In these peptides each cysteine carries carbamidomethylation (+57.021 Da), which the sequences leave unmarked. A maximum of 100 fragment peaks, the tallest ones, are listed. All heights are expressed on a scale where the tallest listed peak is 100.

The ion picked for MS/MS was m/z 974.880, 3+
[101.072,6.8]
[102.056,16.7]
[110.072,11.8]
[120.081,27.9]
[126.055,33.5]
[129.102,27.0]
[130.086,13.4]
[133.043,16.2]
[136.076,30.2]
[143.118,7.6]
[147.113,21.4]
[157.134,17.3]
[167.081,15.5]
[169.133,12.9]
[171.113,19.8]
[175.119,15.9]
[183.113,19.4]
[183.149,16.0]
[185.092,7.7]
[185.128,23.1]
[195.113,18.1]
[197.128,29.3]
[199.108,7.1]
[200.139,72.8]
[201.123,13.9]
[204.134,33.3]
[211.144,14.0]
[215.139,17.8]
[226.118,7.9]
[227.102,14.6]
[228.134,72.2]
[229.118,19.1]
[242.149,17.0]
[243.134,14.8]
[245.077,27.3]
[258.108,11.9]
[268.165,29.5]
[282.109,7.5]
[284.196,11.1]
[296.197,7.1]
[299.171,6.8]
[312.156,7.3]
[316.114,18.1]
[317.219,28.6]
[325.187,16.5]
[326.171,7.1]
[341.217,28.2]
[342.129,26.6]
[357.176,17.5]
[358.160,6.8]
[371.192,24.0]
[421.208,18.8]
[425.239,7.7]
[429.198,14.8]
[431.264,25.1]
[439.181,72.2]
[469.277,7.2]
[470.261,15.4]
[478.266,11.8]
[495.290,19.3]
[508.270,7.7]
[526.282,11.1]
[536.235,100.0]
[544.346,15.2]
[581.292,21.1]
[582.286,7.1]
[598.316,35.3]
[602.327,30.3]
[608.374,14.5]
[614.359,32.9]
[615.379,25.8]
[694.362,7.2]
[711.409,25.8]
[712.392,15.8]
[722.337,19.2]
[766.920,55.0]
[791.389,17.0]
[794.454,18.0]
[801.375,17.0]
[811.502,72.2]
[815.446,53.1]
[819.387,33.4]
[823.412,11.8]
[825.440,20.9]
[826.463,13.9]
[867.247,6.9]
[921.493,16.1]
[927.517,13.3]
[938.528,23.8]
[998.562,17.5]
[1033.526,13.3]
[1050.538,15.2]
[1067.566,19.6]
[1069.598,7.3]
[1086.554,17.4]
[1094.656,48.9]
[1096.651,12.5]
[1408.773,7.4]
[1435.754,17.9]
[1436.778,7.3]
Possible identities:
- NIIQELNLEILPPPEDPSVPVALNIGK (prob. 99%)
Theoretical neutral mass: 2921.6114 Da | Bonds covered: 19 of 26 | Protein match: ATP-dependent RNA helicase A (DHX9, Q08211) | Observed mass: 2921.618 Da | Order taken from the database: N1-I2, P14-D16, P17-V19, P20-V21
What each peak is: 101.072 Q immonium; 102.056 E immonium; 129.102 y1-H2O; 130.086 y1-NH3; 147.113 y1; 200.139 a2; 204.134 y2; 228.134 b2; 268.165 int(PVA); 284.196 int(VAL); 296.197 int(VPV); 299.171 int(ALN); 317.219 y3; 341.217 b3; 342.129 int(PED); 357.176 int(ELN); 371.192 int(IQE); 421.208 int(PPPE); 431.264 y4; 439.181 int(PPED); 469.277 b4; 470.261 int(ELNL); 495.290 int(PVALN); 536.235 int(PPPED); 544.346 y5; 581.292 b5-NH3; 598.316 b5; 608.374 int(PVALNI); 615.379 y6; 711.409 b6; 766.920 y15^2; 811.502 y8; 815.446 y16^2; 825.440 b7; 921.493 b8-NH3; 938.528 b8; 1050.538 b9-NH3; 1067.566 b9; 1094.656 y11; 1435.754 y14

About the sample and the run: Taxon: Homo sapiens. Sample conditions: material: peripheral blood mononuclear cells; treatment: inflammatory stimulation plus dexamethasone; extract: nuclear proteins; method: Q Exactive LC-MS/MS. Ion dissociation was performed by HCD.